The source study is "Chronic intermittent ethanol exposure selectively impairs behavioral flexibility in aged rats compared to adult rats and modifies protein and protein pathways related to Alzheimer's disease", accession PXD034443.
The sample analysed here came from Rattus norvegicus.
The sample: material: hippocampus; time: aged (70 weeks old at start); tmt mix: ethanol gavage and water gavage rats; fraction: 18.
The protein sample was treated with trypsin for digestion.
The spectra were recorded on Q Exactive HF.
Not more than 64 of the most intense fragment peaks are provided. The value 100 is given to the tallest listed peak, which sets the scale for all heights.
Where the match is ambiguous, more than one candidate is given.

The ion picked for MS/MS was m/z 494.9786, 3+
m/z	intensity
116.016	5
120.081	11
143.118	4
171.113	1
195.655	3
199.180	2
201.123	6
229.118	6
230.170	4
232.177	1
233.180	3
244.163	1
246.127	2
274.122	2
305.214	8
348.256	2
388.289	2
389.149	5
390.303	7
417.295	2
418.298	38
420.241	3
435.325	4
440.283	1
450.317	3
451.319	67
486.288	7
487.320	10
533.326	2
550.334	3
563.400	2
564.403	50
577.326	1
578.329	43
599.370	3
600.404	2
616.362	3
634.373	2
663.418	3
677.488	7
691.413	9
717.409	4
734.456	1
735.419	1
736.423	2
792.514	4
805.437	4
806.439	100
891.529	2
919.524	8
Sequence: (tmtpro)-IC(cam)LDILK(tmtpro)
ID confidence: low
Alternative assignments: (tmtpro)-LC(cam)LDLLK(tmtpro) (low)
Mass alone cannot separate the I and L versions.
Observed mass: 1481.914 Da
Identified fragments under the best match: {"internal LD-CO": 201.123, "internal LD": 229.118, "internal C(cam)L-CO": 246.127, "internal C(cam)L": 274.122, "intact tag": 305.214, "internal C(cam)LD": 389.149, "a1+": 390.303, "b1+": 418.298, "y1+": 451.319, "a2+": 550.334, "y2+": 564.403, "b2+": 578.329, "a3+": 663.418, "y3+": 677.488, "b3+": 691.413, "y4+": 792.514, "b4+": 806.439, "a5+": 891.529, "b5+": 919.524}